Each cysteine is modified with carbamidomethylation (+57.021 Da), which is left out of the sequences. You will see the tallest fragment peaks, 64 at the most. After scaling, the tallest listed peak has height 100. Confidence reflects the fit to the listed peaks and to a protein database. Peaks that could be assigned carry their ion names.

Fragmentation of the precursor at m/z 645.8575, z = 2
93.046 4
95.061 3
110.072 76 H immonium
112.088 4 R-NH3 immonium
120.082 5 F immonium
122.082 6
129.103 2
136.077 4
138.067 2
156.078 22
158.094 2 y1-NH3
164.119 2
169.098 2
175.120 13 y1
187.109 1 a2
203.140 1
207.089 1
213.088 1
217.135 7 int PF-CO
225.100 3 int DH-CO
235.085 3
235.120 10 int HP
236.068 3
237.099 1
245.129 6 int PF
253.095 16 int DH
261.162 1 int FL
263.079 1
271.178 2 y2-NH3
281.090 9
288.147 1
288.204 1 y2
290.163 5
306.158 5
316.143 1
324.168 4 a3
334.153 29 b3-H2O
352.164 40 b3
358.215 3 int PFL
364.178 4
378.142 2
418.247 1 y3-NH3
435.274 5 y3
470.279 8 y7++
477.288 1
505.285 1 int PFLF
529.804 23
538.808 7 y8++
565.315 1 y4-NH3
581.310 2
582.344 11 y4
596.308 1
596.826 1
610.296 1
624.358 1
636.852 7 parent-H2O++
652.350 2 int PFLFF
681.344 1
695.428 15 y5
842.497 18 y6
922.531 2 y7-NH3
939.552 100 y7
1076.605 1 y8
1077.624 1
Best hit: VDHPFLFFIR
Confidence: high
Other possibilities: none found
Calculated mass: 1289.6921 Da
Mass error: +6.5 ppm
Observed mass: 1289.700 Da

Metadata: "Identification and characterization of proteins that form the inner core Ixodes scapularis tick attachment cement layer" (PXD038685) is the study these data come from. Species listed for the study: Ixodes scapularis and Oryctolagus cuniculus. Experimental condition: extract: urea protein extract, trypsin digest. Enzyme: trypsin. MS used: Q Exactive HF.